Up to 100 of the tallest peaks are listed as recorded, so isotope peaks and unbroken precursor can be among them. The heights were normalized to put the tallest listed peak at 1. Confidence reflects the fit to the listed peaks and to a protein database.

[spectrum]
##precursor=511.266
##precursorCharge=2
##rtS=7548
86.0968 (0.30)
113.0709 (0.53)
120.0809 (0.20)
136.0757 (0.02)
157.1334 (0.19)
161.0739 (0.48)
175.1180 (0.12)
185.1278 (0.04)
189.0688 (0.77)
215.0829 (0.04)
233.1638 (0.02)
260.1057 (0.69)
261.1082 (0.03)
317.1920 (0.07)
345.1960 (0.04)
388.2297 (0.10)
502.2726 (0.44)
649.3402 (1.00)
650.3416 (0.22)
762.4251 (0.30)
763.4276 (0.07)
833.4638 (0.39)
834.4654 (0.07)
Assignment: GMALFNAAAR [confident, 99%]
Monoisotopic mass: 1020.5175 Da
Explained intensity: 90%
From protein: Glycosyl transferase (PP_1786, Q88LZ0)
Residues: 495-504
Organism: Pseudomonas putida
Neutral mass: 1020.517 Da
Stretches of unproven order: G1-M2
Ion assignments:
649.3402  y6+
189.0688  b2+
260.1057  b3+
161.0739  a2+
502.2726  y5+
833.4638  y8+
86.0968  imm L/I
762.4251  y7+
650.3416  y6+ 13C
120.0809  imm F
157.1334  internal AL-CO
175.1180  y1+
388.2297  y4+
317.1920  y3+
763.4276  y7+ 13C
834.4654  y8+ 13C
185.1278  internal AL
261.1082  b3+ 13C

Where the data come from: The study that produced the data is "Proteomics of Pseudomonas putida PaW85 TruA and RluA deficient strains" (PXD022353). Sampled organism(s): Pseudomonas putida KT2440. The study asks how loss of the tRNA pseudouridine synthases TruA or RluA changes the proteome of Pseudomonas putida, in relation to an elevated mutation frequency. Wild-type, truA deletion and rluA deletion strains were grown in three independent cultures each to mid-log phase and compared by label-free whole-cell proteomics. Sample details: strain: PaW85 (KT2440 isogenic); material: whole cells; genotype: wild type; medium: M9 glucose + casamino acids; time: mid-log phase. Enzymatic digestion was performed using trypsin. Recorded on LTQ Orbitrap XL.